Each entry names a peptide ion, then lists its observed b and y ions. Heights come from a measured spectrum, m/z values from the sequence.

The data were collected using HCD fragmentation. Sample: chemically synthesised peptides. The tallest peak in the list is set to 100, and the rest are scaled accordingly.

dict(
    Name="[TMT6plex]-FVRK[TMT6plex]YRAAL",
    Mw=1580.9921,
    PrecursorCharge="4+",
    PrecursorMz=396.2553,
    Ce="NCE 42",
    masses=[132.102,203.139,316.708,330.560,369.571,377.239,384.915,402.594,430.277,436.948,475.803,476.307,484.306,553.853,576.868,593.341,632.408],
    heights=[38,11,17,7,3,100,13,3,10,2,10,41,4,14,19,18,10],
    assignment=["y1","y2","b3^2","b4^3","y7^3","b1","b5^3","y8^3","y4","b6^3","y6^2","b2","b8^3","y7^2","b5^2","y5","b3"]
)

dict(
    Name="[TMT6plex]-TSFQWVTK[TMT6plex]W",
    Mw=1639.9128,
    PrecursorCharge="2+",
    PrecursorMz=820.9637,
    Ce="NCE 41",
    masses=[331.218,418.250,562.355,565.318,663.403,693.377,718.919,762.471,879.456,948.550,978.525,1076.609,1079.572,1310.709],
    heights=[29,41,27,34,46,100,4,30,59,20,26,6,13,5],
    assignment=["b1","b2","y2","b3","y3","b4","b8^2","y4","b5","y5","b6","y6","b7","y8"]
)

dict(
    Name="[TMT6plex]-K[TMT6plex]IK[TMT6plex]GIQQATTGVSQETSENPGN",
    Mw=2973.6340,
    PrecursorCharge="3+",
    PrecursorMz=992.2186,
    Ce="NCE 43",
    masses=[133.061,190.082,287.135,294.218,401.178,529.389,557.899,587.428,614.441,678.471,700.512,742.500,778.019,828.542,879.066,907.577,957.111,1000.627,1057.770,1064.656,1114.792,1129.178,1227.876,1355.934,1483.993,1555.030],
    heights=[11,19,100,1,5,9,10,23,13,28,8,39,29,19,12,34,10,4,5,2,5,2,4,3,3,1],
    assignment=["y1","y2","y3","b1^2","y4","b3^2","b4^2","b1","b5^2","b6^2","b2","b7^2","b8^2","b9^2","b10^2","b11^2","b12^2","b13^2","b3","b14^2","b4","b15^2","b5","b6","b7","b8"]
)

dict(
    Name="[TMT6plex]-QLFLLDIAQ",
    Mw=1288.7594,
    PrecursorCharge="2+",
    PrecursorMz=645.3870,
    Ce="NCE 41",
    masses=[147.076,218.114,358.229,471.313,618.381,731.465,844.549,959.576,1072.660],
    heights=[40,20,32,44,74,54,15,100,2],
    assignment=["y1","y2","b1","b2","b3","b4","b5","b6","b7"]
)

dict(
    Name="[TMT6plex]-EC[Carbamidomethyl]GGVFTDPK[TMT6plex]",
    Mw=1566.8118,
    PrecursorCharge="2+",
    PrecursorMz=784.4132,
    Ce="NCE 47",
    masses=[359.213,376.276,473.328,519.243,576.265,633.286,732.355,879.423,1095.498],
    heights=[37,37,100,15,13,36,12,4,3],
    assignment=["b1","y1","y2","b2","b3","b4","b5","b6","b8"]
)

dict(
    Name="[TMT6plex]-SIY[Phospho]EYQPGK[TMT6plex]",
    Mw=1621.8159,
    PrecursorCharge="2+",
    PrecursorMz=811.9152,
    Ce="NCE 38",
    masses=[317.202,376.276,430.286,433.297,530.350,658.409,673.316,802.359,821.472,950.514,965.422,1093.480,1193.544,1247.555,1306.628],
    heights=[28,18,16,8,100,7,8,18,7,3,11,17,2,1,2],
    assignment=["b1","y1","b2","y2","y3","y4","b3","b4","y5","y6","b5","b6","y7","b8","y8"]
)

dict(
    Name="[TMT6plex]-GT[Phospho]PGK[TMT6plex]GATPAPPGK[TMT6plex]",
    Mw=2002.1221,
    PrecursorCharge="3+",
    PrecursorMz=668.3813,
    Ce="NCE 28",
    masses=[265.679,287.192,314.205,376.276,398.250,433.297,468.206,490.273,518.783,530.350,554.302,604.826,622.280,627.403,688.871,691.432,698.440,737.397,768.469,795.493,896.540,1024.599,1376.734],
    heights=[2,3,24,4,3,3,58,7,3,12,8,12,1,47,21,3,3,1,100,21,2,2,1],
    assignment=["y3^2","b1","y4^2","y1","y6^2","y2","b2","b5^2","b6^2","y3","b7^2","b8^2","b4","y4","b10^2","y10^2","y5","b11^2","y12^2","y6","y7","y9","b10"]
)

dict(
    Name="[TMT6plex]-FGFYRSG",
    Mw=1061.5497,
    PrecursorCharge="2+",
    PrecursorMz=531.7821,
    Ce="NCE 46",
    masses=[163.071,319.172,377.239,434.260,482.236,581.328,629.304,686.326,744.392],
    heights=[14,9,27,100,9,75,5,16,14],
    assignment=["y2","y3","b1","b2","y4","b3","y5","y6","b4"]
)